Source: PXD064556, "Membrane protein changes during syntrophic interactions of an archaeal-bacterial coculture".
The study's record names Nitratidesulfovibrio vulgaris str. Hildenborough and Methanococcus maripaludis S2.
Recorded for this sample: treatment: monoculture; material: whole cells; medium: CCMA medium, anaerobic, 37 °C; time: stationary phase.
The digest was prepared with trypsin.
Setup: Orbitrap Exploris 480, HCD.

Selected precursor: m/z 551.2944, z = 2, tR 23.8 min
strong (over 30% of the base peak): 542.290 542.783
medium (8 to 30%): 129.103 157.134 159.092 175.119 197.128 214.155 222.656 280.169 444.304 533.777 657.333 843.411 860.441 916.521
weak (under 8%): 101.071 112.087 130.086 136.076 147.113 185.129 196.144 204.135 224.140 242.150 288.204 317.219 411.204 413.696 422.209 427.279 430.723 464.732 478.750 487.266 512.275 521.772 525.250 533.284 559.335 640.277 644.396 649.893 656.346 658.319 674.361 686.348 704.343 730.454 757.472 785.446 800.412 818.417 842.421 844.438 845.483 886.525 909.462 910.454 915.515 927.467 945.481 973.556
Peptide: QLWDDIRR
Conf.: very strong
Chemical formula: C48H76N16O14 | Error: +1.4 ppm | Bond coverage: 6 of 7 | Protein: Methyl-coenzyme M reductase subunit alpha (mcrA, Q6LWZ5) | Organism: Methanococcus maripaludis | Termini: one end was not made by the enzyme
Matched peaks:
mz,ion
175.119,y(1)
444.304,y(3)
559.335,y(4)
280.169,y(4)(2+)
674.361,y(5)
860.441,y(6)
430.723,y(6)(2+)
487.266,y(7)(2+)
242.150,b(2)
927.467,b(7)
427.279,y(3)-NH3
656.346,y(5)-H2O
657.333,y(5)-NH3
842.421,y(6)-H2O
843.411,y(6)-NH3
422.209,y(6)-NH3(2+)
478.750,y(7)-NH3(2+)
224.140,b(2)-H2O
411.204,b(3)-NH3
525.250,b(4)-H2O
640.277,b(5)-H2O
909.462,b(7)-H2O
101.071,a(1)
214.155,a(2)
542.290,prec-H2O(2+)
542.783,prec-NH3(2+)
112.087,immonium R-NH3
159.092,immonium W